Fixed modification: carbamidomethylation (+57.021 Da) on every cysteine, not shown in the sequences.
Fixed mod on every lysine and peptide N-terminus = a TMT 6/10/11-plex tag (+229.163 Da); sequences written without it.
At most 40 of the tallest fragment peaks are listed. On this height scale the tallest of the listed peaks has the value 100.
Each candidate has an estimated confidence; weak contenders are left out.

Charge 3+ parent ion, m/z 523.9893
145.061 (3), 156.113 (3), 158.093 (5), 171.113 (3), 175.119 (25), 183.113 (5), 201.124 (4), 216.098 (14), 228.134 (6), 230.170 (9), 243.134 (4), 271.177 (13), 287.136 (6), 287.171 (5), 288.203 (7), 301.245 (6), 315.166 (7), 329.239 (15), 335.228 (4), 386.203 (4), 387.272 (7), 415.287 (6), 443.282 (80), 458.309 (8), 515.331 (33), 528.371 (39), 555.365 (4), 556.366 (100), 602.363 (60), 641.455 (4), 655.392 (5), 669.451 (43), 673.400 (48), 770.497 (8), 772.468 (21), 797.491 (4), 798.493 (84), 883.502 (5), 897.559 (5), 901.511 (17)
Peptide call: VNILEVASGAVLR (high, 99%)
Modified residues: only the fixed ones; Precursor mass error: +0.5 ppm; Share of listed intensity explained: 95%; Bonds covered: 12 of 12; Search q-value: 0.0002; Protein: Transducin beta-like protein 3 (TBL3, Q12788); Order taken from the database: none
Peak annotations:
- b3, 556.366
- b5, 798.493
- b2, 443.282
- y6, 602.363
- y7, 673.400
- b4, 669.451
- a3, 528.371
- y5, 515.331
- y1, 175.119
- y8, 772.468
- y9, 901.511
- b1, 329.239
- int ASG, 216.098
- y2-NH3, 271.177
- whole tag, 230.170
- y4, 458.309
- a5, 770.497
- y2, 288.203
- int VASG, 315.166
- y3, 387.272
- a2, 415.287
- int ASGA, 287.136
- int NI, 228.134
- a1, 301.245
- y1-NH3, 158.093
- y9-H2O, 883.502
- y7-H2O, 655.392
- b6, 897.559
- a4, 641.455
- int LE, 243.134
- int VA, 171.113
- int SG, 145.061

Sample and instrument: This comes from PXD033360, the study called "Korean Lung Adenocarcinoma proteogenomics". The sample was obtained from Homo sapiens. Sample details: material: lung tissue; clinical group: never-smoker lung adenocarcinoma without EGFR or ALK alteration; extract: tryptic peptides, high-pH reversed-phase fraction, global proteome; fraction: 24. Proteolytic enzyme: trypsin. Instrument used: Q Exactive. Fragmentation used: HCD.